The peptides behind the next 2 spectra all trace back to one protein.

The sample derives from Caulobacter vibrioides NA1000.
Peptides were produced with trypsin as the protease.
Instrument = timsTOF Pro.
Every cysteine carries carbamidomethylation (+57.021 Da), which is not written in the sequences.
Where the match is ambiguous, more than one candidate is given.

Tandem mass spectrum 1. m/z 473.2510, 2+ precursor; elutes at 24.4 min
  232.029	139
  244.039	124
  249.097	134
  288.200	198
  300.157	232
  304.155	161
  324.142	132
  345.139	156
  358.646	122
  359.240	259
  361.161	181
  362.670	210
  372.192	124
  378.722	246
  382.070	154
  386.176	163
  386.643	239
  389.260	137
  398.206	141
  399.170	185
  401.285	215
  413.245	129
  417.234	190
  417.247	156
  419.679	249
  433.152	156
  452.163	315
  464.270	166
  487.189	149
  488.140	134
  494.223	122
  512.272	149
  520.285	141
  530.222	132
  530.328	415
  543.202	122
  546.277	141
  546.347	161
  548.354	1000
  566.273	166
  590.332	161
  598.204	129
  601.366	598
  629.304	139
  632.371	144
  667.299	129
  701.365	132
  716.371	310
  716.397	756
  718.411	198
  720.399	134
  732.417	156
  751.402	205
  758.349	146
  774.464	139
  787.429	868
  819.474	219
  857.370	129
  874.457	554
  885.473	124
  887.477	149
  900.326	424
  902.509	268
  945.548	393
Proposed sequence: ASADALIER (confident)
Peak annotations: {"300.157": "int. DAL", "345.139": "b4+", "417.247": "y3+", "530.328": "y4+", "601.366": "y5+", "716.397": "y6+", "787.429": "y7+", "874.457": "y8+"}

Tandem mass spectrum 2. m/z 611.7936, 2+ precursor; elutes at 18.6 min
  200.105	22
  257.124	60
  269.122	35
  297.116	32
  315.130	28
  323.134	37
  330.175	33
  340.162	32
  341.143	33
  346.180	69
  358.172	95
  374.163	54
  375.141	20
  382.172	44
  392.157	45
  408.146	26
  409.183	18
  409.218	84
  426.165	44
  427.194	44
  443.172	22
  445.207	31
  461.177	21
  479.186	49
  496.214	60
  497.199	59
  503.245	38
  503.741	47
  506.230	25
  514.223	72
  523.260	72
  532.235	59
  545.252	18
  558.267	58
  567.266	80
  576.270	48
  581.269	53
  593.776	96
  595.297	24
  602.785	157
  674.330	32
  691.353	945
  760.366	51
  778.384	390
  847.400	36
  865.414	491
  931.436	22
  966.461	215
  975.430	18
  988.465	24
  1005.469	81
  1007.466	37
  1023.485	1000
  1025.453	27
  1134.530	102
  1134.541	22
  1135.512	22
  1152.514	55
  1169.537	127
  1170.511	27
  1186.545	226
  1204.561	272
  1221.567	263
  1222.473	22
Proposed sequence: AQGTSSPANFSR (confident)
Peak annotations: {"200.105": "b2+", "257.124": "b3+", "330.175": "a4+", "340.162": "b4-H2O+", "341.143": "b4-NH3+", "346.180": "y6++", "358.172": "b4+", "374.163": "int. QGTS", "409.218": "y3+", "427.194": "b5-H2O+", "445.207": "b5+", "503.245": "y10-H2O++", "506.230": "y4-NH3+", "514.223": "b6-H2O+", "523.260": "y4+", "532.235": "b6+", "567.266": "y11-H2O++", "576.270": "y11++", "602.785": "precursor-H2O++", "674.330": "y6-NH3+", "691.353": "y6+", "760.366": "y7-H2O+", "778.384": "y7+", "847.400": "y8-H2O+", "865.414": "y8+", "966.461": "y9+", "1005.469": "y10-H2O+", "1023.485": "y10+", "1134.530": "y11-NH3+"}

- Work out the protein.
  TonB-dependent receptor (CCNA_00615, A0A0H3C5V2).

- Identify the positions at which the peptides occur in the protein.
  AQGTSSPANFSR (373-384), ASADALIER (845-853).

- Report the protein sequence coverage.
  2% (21 of 972 residues).